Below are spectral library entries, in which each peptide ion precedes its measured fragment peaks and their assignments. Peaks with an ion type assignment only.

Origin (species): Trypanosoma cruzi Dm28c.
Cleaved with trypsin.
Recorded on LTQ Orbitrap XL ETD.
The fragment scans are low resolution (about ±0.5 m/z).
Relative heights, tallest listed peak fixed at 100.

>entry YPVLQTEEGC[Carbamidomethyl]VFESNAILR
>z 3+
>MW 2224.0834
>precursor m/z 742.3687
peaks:
• 1277.70  30 <b11 M+1>
• 1276.53  52 <b11>
• 1178.50  21 <b10 M+1>
• 1177.56  28 <b10>
• 1048.67  15 <y9>
• 1026.36  44 <b18 2+>
• 960.50  16 <b8>
• 950.54  33 <y8 M+1>
• 949.48  88 <y8>
• 932.55  21 <y8-NH3 or a8>
• 913.09  100 <b16 2+>
• 831.50  17 <b7>
• 802.48  56 <y7>
• 777.10  18 <b13 2+>
• 712.32  25 <b12 2+>
• 702.51  13 <b6>
• 673.45  82 <y6>
• 656.40  12 <y6-NH3>
• 638.94  26 <b11 2+>
• 601.40  23 <b5>
• 589.60  11 <b10 2+>
• 586.44  33 <y5>
• 475.54  25 <y8 2+>
• 472.42  19 <y4>
• 401.45  17 <y3>
• 360.33  10 <b3>
• 288.25  13 <y2>
Conf.: secure

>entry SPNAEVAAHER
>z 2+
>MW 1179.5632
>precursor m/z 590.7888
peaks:
• 996.45  30 <y9>
• 883.39  29 <y8 M+1>
• 882.38  61 <y8>
• 812.38  33 <y7 M+1>
• 811.38  88 <y7>
• 683.39  38 <y6 M+1>
• 682.35  100 <y6>
• 547.42  72 <y10 2+>
• 513.33  16 <y4 M+1>
• 512.30  66 <y4>
• 499.03  86 <y9 2+ or b5>
• 442.17  15 <y3 M+1>
• 441.23  36 <y3>
• 406.25  16 <y7 2+>
• 370.23  20 <b4>
• 304.14  12 <y2>
• 281.08  13 <b3-H2O>
Conf.: secure

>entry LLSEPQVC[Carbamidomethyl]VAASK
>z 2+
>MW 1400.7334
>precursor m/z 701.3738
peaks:
• 1176.53  11 <y11 M+1>
• 1175.53  28 <y11>
• 1089.54  4 <y10 M+1>
• 1088.56  7 <y10>
• 1026.64  3 <b9>
• 960.51  36 <y9 M+1>
• 959.50  100 <y9>
• 862.56  6 <y8>
• 767.48  3 <b7>
• 749.48  3 <b7-H2O>
• 734.37  7 <y7>
• 636.41  8 <y6 M+1>
• 635.40  20 <y6>
• 588.27  6 <y11 2+>
• 579.51  10 <y11-H2O 2+>
• 480.25  45 <y9 2+>
• 443.28  9 <b4>
• 425.25  10 <b4-H2O>
• 415.25  4 <a4>
• 376.23  6 <y4>
• 314.24  3 <b3>
• 227.16  6 <b2>
• 199.15  4 <a2>
Conf.: secure

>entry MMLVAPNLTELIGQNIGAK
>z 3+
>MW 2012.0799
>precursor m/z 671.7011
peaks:
• 1213.55  12 <b11>
• 1101.53  18 <b10 M+1>
• 1100.51  25 <b10>
• 934.29  15 <b18 2+>
• 913.64  9 <y9>
• 876.34  25 <y17 2+>
• 870.31  40 <b16 2+>
• 852.49  7 <b8-H2O>
• 819.63  13 <y16 2+>
• 813.69  9 <b15 2+>
• 801.55  11 <y8 M+1>
• 800.49  29 <y8>
• 734.68  16 <y14 2+>
• 688.51  39 <y7 M+1>
• 687.40  100 <y7>
• 631.63  17 <y6 M+1>
• 630.51  30 <y6>
• 613.36  8 <y6-NH3>
• 607.50  35 <b11 2+>
• 551.07  10 <b10 2+>
• 546.30  18 <b5>
• 502.37  15 <y5>
• 475.26  13 <b4>
• 388.30  7 <y4>
• 376.20  11 <b3>
• 322.23  26 <b6 2+>
• 275.14  9 <y3>
• 263.15  8 <b2>
Conf.: secure

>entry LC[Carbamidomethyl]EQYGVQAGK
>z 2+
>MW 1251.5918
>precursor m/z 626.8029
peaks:
• 1049.52  12 <b9>
• 980.46  47 <y9 M+1>
• 979.48  100 <y9>
• 978.35  14 <b8>
• 850.38  62 <y8 or b7>
• 723.36  27 <y7 M+1>
• 722.38  70 <y7>
• 694.38  23 <b5>
• 570.41  67 <y10 2+>
• 560.28  22 <y6 M+1>
• 559.30  98 <y6>
• 531.26  24 <b4>
• 513.27  10 <b4-H2O>
• 502.34  17 <y5>
• 403.21  36 <y4 or b3>
• 386.16  17 <y4-NH3 or b3-NH3>
• 275.18  20 <y3>
• 274.08  34 <b2>
Conf.: secure